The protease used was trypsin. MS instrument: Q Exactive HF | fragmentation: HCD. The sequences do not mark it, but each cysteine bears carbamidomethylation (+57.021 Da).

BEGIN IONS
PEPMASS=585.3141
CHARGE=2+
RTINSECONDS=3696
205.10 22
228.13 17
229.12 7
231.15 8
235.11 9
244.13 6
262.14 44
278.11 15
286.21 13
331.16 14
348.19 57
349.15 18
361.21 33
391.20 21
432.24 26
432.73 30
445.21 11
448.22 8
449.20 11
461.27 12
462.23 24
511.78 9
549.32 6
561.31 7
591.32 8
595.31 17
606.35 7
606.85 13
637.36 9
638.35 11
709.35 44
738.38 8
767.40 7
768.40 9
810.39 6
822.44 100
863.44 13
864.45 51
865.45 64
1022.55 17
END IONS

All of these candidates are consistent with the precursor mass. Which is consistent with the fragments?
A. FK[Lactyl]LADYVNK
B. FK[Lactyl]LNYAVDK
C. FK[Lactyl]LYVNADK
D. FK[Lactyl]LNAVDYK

Option B. The counts of b and y ions that match are 7 for A, 11 for B, 7 for C and 7 for D.

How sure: 0.90
Interpreted peaks: y2 at 262.14; y3 at 361.21; y4 at 432.24; y5 at 595.31; y6 at 709.35; y7 at 822.44; y8 at 1022.55; y8++ at 511.78; b2 at 348.19; b3 at 461.27; b5 at 738.38; y2-H2O at 244.13; b2-NH3 at 331.16; int LN at 228.13; int YA at 235.11; int NY at 278.11; int NYA at 349.15; int LNY at 391.20; int NYAV at 448.22; int YAVD at 449.20; int LNYA at 462.23